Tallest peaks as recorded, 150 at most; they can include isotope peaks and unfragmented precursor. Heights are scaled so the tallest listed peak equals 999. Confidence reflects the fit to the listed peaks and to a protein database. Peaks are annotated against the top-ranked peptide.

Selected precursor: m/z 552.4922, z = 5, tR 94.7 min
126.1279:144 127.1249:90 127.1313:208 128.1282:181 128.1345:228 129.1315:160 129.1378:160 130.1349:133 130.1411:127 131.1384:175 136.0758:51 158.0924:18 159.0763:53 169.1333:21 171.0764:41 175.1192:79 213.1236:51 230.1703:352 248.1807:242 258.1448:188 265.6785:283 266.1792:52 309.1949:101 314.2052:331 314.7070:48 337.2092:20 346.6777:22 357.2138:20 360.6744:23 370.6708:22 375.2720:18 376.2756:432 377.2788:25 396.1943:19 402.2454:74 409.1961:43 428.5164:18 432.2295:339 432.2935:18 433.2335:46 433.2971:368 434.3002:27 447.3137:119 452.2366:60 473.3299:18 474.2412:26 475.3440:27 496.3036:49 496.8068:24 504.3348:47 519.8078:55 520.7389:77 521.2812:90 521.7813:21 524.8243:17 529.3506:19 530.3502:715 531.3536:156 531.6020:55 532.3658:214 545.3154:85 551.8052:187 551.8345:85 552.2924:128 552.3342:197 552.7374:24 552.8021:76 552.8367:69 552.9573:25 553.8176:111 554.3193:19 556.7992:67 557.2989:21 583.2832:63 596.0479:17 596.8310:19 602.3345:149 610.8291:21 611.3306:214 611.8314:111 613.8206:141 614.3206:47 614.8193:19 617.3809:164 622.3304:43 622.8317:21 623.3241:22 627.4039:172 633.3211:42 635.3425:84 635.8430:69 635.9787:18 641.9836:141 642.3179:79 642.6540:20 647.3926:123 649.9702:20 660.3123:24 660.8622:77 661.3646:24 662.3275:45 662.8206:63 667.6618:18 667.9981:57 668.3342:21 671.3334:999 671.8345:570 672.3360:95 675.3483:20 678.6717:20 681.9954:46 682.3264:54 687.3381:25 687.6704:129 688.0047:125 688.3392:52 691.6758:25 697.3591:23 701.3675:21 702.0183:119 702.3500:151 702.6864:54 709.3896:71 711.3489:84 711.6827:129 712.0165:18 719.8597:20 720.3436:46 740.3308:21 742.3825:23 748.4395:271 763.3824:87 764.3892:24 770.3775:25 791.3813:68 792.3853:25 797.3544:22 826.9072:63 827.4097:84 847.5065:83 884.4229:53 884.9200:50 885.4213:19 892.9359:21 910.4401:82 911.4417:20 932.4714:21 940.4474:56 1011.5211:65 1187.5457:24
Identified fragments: b11^2 (671.33), y3 (530.35), b11^2 iso1 (671.83), y1 (376.28), y2 (433.30), tag ion (230.17), b2 (432.23), y4^2 (314.21), y3^2 (265.68), tag reporter (128.13), y9^2 (611.33), tag reporter (127.13), tag reporter (128.13), tag reporter (131.14), y4 (627.40), tag reporter (129.13), tag reporter (129.14), y3 iso1 (531.35), b4 (602.33), tag reporter (126.13), b10^2 (613.82), b16^3 (641.98), tag reporter (130.13), b18^3 iso1 (711.68), b17^3 (687.67), tag reporter (130.14), b17^3 iso1 (688.00), y9^2 iso1 (611.83), b11^2 iso2 (672.34), b8^2 (521.28), tag reporter (127.12), b3 (545.32), b14^2 iso1 (827.41), b18^3 (711.35), b16^3 iso1 (642.32), y10^2 (660.86), y11^2 (709.39), b9^2 (556.80), b14^2 (826.91), int PVDDR (583.28), b11-NH3^2 (662.82), b15^2 (884.42), y3^2 iso1 (266.18), b17^3 iso2 (688.34), b15^2 iso1 (884.92), y7^2 (496.30), y4^2 iso1 (314.71), b10^2 iso1 (614.32), int PVDDRH (720.34), b2 iso1 (433.23), b11-H2O^2 (662.33), int DRH (409.20), y2 iso1 (434.30), y1 iso1 (377.28), y10^2 iso1 (661.36), y7^2 iso1 (496.81), b8^2 iso1 (521.78), b9^2 iso1 (557.30), b12^2 (719.86), b16^3 iso2 (642.65), b15^2 iso2 (885.42), b10^2 iso2 (614.82), b18^3 iso2 (712.02)
Peptide: [+229.1629]-SDIGPARDANDPVDDRHAPPGK[+229.1629]
Certainty: secure
Molecular formula: C111[13C]8H190N34[15N]2O39
Theoretical neutral mass: 2757.4200 Da
Mass error: +1.7 ppm
Share of listed intensity explained: 64%
Bonds covered: 17 of 21
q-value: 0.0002
Source protein: Pre-mRNA-processing factor 6 (PRPF6, O94906)
Position in protein: 32-53
Taxon: Homo sapiens
Order taken from the database: S1-D2, P5-D8

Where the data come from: Taxonomy: Homo sapiens. Sample conditions: material: lung tissue; clinical group: never-smoker lung adenocarcinoma without EGFR or ALK alteration; extract: tryptic peptides, high-pH reversed-phase fraction, global proteome; fraction: 19. Proteins were proteolysed with trypsin. Instrument and fragmentation method: Q Exactive, HCD.